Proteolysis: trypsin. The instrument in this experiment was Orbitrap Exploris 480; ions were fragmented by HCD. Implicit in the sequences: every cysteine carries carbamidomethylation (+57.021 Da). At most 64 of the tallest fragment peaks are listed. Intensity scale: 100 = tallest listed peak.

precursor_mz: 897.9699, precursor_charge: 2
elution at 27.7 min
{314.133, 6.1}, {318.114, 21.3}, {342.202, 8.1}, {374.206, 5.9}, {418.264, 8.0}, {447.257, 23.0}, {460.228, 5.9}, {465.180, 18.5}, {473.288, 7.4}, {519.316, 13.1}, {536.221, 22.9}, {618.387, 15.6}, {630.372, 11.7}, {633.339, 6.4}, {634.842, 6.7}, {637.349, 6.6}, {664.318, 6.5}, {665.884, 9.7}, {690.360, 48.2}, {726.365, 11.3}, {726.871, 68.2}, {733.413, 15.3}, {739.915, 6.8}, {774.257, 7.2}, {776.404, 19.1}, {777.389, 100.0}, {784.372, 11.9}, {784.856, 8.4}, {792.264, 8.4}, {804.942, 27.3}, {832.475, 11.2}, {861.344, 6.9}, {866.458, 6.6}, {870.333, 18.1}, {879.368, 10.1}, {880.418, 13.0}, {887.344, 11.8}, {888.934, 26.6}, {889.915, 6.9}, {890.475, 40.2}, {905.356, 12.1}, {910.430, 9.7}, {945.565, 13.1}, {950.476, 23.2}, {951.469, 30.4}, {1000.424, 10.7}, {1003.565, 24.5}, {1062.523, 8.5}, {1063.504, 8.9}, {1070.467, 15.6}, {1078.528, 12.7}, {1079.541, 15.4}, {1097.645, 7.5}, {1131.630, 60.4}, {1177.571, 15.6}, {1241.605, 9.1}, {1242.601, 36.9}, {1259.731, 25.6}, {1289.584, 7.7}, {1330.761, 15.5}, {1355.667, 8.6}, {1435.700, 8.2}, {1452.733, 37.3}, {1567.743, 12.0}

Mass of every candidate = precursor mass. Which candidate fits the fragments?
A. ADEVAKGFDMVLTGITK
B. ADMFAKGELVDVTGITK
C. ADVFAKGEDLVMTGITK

Answer: B (ADMFAKGELVDVTGITK). Matched b and y fragment ions: 3 for A, 19 for B and 3 for C.

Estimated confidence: 99%
Explained peaks:
* 318.11 = b3
* 342.20 = internal ELV
* 418.26 = y4
* 465.18 = b4
* 473.29 = y9(2+)
* 519.32 = y5
* 536.22 = b5
* 618.39 = y6
* 630.37 = y12(2+)
* 664.32 = b6
* 665.88 = y13(2+)
* 733.41 = y7
* 804.94 = y15(2+)
* 832.48 = y8
* 945.57 = y9
* 1062.52 = b10
* 1131.63 = y11
* 1177.57 = b11
* 1259.73 = y12
* 1330.76 = y13